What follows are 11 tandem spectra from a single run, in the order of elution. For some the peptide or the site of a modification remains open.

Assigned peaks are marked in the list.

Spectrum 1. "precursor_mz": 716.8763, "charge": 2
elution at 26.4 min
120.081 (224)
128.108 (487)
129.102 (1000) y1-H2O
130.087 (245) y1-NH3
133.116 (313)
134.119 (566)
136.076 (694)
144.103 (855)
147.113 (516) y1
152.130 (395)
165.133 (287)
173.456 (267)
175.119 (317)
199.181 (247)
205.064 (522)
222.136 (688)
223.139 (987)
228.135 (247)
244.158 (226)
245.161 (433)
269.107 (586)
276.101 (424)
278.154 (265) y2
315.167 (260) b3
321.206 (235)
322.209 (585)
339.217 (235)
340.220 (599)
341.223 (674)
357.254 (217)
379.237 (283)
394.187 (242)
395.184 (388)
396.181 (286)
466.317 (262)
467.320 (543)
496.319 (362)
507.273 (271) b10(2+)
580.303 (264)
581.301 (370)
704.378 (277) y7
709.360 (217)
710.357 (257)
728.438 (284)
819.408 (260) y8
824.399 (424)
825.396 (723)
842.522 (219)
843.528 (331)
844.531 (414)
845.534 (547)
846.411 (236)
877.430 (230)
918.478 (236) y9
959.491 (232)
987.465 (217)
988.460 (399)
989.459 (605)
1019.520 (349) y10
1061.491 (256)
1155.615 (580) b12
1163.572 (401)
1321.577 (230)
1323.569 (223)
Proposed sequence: KADVTVDGINAAMK - very likely, 90%
PTMs: none | Explained intensity: 17% | Backbone bonds with an ion: 8 of 13

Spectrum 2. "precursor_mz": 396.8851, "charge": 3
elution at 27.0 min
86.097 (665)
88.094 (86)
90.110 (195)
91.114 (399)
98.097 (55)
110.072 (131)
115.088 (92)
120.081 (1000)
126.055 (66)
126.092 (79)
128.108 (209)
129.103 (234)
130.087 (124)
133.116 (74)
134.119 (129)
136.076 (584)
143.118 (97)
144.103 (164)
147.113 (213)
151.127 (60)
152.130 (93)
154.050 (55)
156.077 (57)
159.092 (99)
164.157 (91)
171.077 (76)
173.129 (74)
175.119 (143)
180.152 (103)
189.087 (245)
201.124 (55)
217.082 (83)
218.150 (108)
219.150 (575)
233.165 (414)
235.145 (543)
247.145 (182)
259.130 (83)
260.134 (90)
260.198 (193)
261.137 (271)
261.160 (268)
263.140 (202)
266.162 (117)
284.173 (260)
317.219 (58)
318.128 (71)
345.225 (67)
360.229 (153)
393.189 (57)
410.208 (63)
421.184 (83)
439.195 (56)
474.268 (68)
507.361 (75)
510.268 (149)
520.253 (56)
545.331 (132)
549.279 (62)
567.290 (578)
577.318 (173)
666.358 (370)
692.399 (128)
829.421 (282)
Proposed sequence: unknown

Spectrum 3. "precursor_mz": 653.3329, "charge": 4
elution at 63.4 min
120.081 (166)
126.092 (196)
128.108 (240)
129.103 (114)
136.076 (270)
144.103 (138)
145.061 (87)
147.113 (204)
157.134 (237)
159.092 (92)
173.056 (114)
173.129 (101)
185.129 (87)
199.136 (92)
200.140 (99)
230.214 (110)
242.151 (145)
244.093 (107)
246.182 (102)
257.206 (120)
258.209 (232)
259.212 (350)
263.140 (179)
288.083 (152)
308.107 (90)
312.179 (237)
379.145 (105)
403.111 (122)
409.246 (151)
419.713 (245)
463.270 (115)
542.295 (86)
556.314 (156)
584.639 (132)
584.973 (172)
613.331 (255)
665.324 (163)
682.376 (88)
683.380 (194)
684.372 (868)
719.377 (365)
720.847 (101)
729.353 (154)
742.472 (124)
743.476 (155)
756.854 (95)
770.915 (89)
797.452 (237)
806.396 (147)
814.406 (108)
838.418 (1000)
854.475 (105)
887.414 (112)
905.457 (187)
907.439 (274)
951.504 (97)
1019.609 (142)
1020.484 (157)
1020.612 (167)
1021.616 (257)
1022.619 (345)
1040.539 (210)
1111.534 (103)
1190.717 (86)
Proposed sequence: no peptide assigned

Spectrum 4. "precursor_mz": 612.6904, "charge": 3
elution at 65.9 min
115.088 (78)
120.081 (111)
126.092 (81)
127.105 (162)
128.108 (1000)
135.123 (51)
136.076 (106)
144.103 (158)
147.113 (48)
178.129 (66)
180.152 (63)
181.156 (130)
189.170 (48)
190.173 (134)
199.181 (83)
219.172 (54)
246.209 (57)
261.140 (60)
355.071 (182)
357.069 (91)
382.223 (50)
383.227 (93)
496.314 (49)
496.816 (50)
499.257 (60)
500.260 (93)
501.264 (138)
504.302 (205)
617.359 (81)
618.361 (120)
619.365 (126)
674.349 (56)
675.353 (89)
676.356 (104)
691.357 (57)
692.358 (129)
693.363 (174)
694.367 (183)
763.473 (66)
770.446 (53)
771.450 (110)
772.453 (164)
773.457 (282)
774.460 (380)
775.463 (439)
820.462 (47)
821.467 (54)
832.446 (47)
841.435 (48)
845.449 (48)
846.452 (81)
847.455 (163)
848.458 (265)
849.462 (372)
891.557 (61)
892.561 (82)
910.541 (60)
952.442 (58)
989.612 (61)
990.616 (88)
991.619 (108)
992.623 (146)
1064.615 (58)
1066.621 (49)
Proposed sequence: no reliable match

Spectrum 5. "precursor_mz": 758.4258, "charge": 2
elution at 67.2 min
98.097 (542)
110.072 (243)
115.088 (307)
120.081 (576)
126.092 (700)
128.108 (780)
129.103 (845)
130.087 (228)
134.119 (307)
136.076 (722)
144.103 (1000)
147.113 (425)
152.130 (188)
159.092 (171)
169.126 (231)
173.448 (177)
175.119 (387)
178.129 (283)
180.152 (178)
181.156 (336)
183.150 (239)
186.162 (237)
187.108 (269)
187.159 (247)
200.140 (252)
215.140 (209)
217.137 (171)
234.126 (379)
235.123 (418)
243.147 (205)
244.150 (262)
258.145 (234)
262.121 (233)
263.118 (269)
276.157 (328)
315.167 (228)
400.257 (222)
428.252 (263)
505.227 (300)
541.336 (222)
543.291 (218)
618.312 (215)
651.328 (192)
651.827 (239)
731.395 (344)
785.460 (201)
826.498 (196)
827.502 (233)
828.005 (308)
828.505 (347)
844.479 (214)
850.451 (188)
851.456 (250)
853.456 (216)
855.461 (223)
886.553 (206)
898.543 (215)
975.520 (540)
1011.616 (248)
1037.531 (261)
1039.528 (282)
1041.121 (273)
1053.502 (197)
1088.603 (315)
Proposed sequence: no confident match

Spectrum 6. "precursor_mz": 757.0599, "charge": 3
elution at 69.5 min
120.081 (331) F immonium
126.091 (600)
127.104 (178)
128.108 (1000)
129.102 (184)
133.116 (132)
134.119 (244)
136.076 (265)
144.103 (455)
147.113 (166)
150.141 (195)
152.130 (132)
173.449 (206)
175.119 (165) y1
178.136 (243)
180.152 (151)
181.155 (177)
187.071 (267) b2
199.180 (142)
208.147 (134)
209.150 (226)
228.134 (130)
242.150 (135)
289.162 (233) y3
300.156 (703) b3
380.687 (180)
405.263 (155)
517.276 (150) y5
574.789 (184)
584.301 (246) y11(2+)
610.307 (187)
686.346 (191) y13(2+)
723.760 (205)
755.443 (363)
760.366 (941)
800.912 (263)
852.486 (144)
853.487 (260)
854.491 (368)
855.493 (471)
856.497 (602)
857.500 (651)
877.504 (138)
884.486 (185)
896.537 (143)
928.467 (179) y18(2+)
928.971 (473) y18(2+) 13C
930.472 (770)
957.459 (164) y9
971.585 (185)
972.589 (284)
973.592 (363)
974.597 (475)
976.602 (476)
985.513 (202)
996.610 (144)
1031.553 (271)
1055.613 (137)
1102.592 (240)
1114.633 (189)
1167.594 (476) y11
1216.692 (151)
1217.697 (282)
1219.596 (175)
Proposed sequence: DALLGP(+15.99)EGKGFPIAMHTLDGGR at M+1 - long shot, 30%; other - likely, 70%

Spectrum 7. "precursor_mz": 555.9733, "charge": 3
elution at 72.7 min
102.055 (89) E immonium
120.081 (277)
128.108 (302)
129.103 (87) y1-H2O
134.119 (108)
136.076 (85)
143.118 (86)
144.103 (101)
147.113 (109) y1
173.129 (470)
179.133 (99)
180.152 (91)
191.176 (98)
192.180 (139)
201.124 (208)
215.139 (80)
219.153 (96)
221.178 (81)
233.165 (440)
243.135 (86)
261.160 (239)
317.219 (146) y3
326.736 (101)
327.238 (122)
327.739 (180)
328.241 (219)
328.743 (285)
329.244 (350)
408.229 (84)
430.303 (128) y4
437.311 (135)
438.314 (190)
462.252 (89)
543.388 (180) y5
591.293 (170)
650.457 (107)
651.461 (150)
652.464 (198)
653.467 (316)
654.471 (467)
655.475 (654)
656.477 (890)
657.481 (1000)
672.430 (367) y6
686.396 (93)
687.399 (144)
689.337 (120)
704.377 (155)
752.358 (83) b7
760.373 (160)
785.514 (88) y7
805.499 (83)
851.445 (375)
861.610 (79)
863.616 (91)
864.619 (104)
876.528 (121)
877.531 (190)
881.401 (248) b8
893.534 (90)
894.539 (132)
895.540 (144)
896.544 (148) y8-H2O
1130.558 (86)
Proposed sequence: GTLHLN(+0.98)DELEILGIK - likely, 80%; other - long shot, 20%

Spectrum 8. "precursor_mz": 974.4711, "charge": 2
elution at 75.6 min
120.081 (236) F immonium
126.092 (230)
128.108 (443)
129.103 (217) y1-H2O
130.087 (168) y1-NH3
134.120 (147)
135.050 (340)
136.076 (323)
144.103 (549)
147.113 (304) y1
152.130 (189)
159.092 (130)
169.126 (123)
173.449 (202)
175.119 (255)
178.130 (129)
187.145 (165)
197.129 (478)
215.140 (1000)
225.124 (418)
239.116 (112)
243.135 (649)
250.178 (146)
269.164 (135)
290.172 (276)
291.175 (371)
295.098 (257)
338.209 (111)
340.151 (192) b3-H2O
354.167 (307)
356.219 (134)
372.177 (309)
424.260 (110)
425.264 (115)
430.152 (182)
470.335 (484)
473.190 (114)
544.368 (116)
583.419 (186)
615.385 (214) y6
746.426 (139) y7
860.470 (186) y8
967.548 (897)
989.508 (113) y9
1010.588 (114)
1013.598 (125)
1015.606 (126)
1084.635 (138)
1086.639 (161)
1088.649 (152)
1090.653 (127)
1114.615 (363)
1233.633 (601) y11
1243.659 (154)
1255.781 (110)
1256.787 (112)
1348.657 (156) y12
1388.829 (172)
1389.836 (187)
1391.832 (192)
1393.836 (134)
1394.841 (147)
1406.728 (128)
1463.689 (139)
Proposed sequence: EVELEDPFQ(+0.98)NMGAQLVK - very likely, 85%; other - long shot, 15%
PTMs: deamidation on Q9 | Explained intensity: 16% | Backbone bonds with an ion: 7 of 16

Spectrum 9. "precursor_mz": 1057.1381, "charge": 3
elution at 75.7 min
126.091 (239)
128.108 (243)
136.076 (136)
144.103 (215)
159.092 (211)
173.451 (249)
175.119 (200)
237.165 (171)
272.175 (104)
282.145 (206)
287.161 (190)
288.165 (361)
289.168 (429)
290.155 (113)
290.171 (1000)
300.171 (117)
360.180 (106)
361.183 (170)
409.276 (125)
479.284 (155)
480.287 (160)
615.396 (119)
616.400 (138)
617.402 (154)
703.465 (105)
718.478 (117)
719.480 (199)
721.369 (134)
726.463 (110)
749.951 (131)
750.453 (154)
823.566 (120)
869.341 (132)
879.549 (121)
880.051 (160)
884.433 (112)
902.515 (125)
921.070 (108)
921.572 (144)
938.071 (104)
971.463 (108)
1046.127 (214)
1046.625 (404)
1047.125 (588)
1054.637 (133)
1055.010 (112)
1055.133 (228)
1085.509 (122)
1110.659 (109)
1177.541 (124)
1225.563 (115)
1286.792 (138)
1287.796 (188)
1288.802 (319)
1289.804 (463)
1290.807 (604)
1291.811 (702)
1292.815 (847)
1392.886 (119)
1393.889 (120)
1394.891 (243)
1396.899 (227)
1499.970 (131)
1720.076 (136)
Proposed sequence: none found

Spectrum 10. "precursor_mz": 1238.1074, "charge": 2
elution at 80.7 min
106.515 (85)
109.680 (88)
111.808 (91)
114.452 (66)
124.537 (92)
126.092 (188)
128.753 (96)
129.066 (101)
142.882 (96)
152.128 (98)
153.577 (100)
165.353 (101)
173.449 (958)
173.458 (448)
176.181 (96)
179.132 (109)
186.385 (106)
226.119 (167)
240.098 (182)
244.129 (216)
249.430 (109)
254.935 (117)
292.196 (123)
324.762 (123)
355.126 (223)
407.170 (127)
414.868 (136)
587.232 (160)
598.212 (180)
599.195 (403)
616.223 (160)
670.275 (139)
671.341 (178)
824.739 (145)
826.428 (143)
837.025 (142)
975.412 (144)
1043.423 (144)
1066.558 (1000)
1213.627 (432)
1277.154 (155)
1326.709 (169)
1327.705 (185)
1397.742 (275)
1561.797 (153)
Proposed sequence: no reliable match

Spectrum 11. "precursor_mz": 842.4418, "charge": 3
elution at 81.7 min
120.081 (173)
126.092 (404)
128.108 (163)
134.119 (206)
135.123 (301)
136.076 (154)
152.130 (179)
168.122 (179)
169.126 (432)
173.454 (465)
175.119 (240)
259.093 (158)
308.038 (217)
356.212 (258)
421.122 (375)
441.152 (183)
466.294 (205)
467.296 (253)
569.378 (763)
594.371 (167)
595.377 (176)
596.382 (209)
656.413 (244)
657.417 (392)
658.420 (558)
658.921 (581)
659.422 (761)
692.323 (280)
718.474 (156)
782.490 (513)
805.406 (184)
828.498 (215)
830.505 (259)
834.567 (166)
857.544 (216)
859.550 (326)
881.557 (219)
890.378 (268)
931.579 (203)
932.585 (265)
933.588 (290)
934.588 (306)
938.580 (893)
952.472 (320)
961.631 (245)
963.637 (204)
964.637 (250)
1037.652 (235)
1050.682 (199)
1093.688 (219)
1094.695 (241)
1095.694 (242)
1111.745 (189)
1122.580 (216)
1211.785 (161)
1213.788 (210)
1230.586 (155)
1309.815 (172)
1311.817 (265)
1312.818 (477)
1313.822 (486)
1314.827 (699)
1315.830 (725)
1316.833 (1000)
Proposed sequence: not identified

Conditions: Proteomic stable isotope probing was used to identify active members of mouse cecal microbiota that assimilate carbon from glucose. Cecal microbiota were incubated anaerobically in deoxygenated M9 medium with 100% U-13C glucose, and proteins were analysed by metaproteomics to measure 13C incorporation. Sample conditions: organism: mouse cecal microbiota; treatment: 100% U-13C glucose labelling; medium: deoxygenated M9 medium with 0.3 g/L sodium thioglycolate; setting: anaerobic incubation. The digestion used trypsin. Acquisition details: instrument Orbitrap Fusion Lumos, fragmentation HCD.